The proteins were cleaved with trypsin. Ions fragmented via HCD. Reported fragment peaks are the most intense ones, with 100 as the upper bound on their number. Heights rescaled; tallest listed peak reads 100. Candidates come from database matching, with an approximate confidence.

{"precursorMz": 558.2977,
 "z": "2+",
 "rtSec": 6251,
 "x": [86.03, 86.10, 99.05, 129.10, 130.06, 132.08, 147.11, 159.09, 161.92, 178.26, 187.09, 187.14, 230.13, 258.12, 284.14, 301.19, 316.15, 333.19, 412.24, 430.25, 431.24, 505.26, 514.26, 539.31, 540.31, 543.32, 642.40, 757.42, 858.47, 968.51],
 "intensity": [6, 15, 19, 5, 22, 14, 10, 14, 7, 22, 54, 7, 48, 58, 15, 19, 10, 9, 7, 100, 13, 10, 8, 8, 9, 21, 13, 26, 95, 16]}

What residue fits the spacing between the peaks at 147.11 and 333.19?
It works out to 186.08, which fits tryptophan (W) (residue mass 186.08).

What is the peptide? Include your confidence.
AWTDVLPWK
Posterior probability: 0.99

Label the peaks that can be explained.
86.10 Imm-L/I, 129.10 y1-H2O, 147.11 y1, 159.09 Imm-W, 230.13 a2, 258.12 b2, 284.14 PW internal, 316.15 TDV internal, 333.19 y2, 430.25 y3, 543.32 y4, 642.40 y5, 757.42 y6, 858.47 y7

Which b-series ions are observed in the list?
b2.

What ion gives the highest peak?
For m/z 430.25, the assignment is y3: the last 3 residues (PWK), charge 1+.